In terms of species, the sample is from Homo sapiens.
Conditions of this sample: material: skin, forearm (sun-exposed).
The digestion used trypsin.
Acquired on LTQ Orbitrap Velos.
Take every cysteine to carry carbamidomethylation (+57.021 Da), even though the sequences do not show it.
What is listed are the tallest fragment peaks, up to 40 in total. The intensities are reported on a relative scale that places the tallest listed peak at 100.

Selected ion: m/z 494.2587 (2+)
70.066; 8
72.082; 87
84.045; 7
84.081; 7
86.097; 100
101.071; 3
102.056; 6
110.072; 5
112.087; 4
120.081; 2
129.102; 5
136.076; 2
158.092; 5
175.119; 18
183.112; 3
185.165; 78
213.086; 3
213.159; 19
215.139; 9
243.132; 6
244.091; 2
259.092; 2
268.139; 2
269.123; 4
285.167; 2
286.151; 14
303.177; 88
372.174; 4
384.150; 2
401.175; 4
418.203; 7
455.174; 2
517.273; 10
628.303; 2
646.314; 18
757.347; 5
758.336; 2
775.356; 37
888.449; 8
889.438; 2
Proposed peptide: VLEEVDQR
Match confidence: confident, 99%
Mods: none; Chemical formula: C41H70N12O16; Calculated mass: 986.5033 Da; Precursor mass error: -0.4 ppm; Cleavages seen: 7 of 7; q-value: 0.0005; From protein: Keratin, type I cytoskeletal 25 (KRT25, Q7Z3Z0); Taxon: Homo sapiens
Interpreted peaks:
mz,ion
175.119,y1 +R
303.177,y2 +Q
418.203,y3 +D
517.273,y4 +V
646.314,y5 +E
775.356,y6 +E
888.449,y7 +L
213.159,b2 +VL
158.092,y1-NH3
285.167,y2-H2O
286.151,y2-NH3
401.175,y3-NH3
628.303,y5-H2O
757.347,y6-H2O
758.336,y6-NH3
185.165,a2
215.139,internal LE-CO
243.132,internal LE
244.091,internal DQ
259.092,internal EE
372.174,internal LEE
72.082,immonium V
84.045,immonium E-H2O
86.097,immonium L/I
101.071,immonium Q
102.056,immonium E
112.087,immonium R-NH3